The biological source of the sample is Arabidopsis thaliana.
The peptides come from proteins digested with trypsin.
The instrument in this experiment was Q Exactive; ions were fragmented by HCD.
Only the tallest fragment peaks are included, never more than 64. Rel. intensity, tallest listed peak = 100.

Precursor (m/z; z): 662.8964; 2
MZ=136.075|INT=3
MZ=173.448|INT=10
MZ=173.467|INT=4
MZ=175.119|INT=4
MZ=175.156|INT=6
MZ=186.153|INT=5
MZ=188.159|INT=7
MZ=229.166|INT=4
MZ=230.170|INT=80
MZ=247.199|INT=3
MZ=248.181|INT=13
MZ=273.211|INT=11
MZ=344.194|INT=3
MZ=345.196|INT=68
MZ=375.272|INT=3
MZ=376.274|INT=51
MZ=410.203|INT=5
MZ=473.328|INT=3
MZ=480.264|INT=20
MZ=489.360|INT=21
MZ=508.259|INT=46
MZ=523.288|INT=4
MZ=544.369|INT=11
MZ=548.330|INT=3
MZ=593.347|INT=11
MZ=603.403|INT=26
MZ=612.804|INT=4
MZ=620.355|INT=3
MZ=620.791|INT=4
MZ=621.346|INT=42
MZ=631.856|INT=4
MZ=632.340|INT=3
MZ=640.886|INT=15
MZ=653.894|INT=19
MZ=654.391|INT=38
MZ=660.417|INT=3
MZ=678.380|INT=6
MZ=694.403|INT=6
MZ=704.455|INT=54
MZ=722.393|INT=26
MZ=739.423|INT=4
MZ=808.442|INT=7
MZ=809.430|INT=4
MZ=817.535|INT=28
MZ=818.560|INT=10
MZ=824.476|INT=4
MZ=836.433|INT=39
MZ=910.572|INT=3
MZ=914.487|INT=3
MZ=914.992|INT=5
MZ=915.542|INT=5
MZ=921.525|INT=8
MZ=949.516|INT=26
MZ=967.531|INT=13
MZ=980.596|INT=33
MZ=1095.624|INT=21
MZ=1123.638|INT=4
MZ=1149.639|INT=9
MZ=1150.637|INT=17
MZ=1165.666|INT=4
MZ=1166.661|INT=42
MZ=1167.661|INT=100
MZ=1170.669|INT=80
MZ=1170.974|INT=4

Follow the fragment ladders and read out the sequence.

The neutral mass is 1323.778 Da for the 2+ precursor at m/z 662.8964.

y ladder as read from the C-terminus, with water plus a proton (19.018) as the base:
y1 376.274: +357.256 = K(+229.16)
y2 489.360: +113.086 = L/I
y3 603.403: +114.043 = N
y4 704.455: +101.052 = T
y5 817.535: +113.080 = L/I
y6 980.596: +163.061 = Y
Mass difference, last y ion to MH+: 344.19 = D with the terminal +229.16

From a start of one proton (1.007), the b ions read from the N-terminal end:
b1 345.196: +344.189 = D with the terminal +229.16
b2 508.259: +163.063 = Y
b3 621.346: +113.087 = L/I
b4 722.393: +101.047 = T
b5 836.433: +114.040 = N
b6 949.516: +113.083 = L/I
Taking water and the last b ion from MH+ leaves 357.26 = K(+229.16)

For the matched peptide, (tmt)-DYLTNLK(tmt), the calculated mass is 1323.780 Da. Caveat: nothing in these steps tells L from I.

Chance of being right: 0.99
Assigned peaks: 136.075 [Y immonium] | 230.170 [cleaved tag] | 345.196 [b1] | 376.274 [y1] | 480.264 [a2] | 489.360 [y2] | 508.259 [b2] | 593.347 [a3] | 603.403 [y3] | 621.346 [b3] | 653.894 [precursor-H2O²⁺] | 654.391 [precursor-NH3²⁺] | 704.455 [y4] | 722.393 [b4] | 808.442 [a5] | 817.535 [y5] | 836.433 [b5] | 921.525 [a6] | 949.516 [b6] | 980.596 [y6]